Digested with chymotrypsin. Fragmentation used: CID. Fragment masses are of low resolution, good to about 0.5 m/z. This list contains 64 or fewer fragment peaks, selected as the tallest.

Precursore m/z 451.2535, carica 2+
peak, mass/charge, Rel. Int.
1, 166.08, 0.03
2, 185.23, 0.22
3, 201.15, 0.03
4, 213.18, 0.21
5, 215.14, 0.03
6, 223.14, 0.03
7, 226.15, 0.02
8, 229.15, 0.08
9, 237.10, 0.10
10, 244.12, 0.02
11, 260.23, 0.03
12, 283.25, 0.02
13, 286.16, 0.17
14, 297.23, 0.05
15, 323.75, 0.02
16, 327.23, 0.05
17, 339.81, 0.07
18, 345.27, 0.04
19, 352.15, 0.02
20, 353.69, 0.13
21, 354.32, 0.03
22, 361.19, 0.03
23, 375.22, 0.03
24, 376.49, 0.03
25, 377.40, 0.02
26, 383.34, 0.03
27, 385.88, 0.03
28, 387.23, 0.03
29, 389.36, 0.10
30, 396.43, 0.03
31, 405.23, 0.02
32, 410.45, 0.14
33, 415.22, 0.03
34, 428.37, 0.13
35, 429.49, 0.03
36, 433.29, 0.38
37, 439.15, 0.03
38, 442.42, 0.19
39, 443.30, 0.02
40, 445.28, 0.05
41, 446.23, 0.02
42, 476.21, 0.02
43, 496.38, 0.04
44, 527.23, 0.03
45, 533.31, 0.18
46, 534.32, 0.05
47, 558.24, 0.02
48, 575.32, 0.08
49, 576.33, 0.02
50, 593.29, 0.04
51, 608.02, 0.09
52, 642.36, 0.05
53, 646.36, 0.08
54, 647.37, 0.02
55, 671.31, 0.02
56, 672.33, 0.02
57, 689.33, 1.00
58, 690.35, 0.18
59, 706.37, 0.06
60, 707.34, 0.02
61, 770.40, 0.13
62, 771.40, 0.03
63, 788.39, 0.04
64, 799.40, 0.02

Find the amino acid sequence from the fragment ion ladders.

The 2+ precursor ion, m/z 451.2535, has neutral mass 900.492 Da.

y series, C-terminal end first, starting from the mass of water plus a proton (19.018):
y2 260.23: +241.21 = a gap, perhaps K/Q + L/I
y3 375.22: +114.99 = D
y5 575.32: +200.10 = a gap, perhaps A + E, or L/I + S, or T + V
y6 689.33: +114.01 = N
y7 788.39: +99.06 = V
What remains between the final y ion and the whole peptide (MH+)? 113.11 = L/I

b series from the N-terminal end, starting value H+ (1.007):
b2 213.18: +212.17 = a gap, perhaps D + P, or L/I + V
b3 327.23: +114.05 = N
b5 527.23: +200.00 = a gap, perhaps A + E, or L/I + S, or T + V
b6 642.36: +115.13 = D
b7 770.40: +128.04 = K/Q
The gap from the last b ion to the whole peptide (MH+, less water) is 113.09, which corresponds to L/I

Combined: LVN{200.00}D(K/Q)L. These steps give only the mass of each gap. L stands for leucine or isoleucine, which have the same mass.

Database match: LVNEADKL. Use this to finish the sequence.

The gap of 200.00 is EA, calculated 200.080.
Total: 900.492 Da calculated, 900.492 Da from the precursor.

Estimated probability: 99%
Peaks accounted for:
260.23,y2
375.22,y3
575.32,y5
689.33,y6
345.27,y6++
788.39,y7
213.18,b2
327.23,b3
527.23,b5
642.36,b6
770.40,b7
439.15,b4-NH3
185.23,a2
442.42,prec-H2O++
576.33,y5 M+1
690.35,y6 M+1